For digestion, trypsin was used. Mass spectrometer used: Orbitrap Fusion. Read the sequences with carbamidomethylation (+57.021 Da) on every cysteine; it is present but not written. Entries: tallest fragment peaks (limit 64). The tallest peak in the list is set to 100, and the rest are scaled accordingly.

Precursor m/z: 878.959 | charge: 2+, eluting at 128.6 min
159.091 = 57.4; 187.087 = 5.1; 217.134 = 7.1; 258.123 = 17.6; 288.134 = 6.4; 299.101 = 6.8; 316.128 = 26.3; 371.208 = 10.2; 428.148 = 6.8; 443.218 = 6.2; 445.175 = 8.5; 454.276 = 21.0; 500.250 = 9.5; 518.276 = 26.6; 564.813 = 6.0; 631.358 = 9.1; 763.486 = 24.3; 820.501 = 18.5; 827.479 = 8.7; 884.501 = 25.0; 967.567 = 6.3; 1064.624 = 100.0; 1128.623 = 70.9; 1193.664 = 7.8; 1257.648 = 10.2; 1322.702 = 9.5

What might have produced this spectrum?
LAWEEPFGPVLPVM(ox)R
Estimated confidence: secure

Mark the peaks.
518.276 -> y4 | 631.358 -> y5 | 827.479 -> y7 | 884.501 -> y8 | 1128.623 -> y10 | 564.813 -> y10++ | 371.208 -> b3 | 500.250 -> b4 | 454.276 -> y4-CH4SO | 763.486 -> y7-CH4SO | 820.501 -> y8-CH4SO | 967.567 -> y9-CH4SO | 1064.624 -> y10-CH4SO | 1193.664 -> y11-CH4SO | 1322.702 -> y12-CH4SO | 258.123 -> int. AW | 288.134 -> int. WE-CO | 316.128 -> int. WE | 159.091 -> imm. W

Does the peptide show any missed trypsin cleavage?
None present.

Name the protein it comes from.
NADP-dependent glyceraldehyde-3-phosphate dehydrogenase (CHLRE_12g556600v5, A0A2K3D5S6), residues 389 to 403.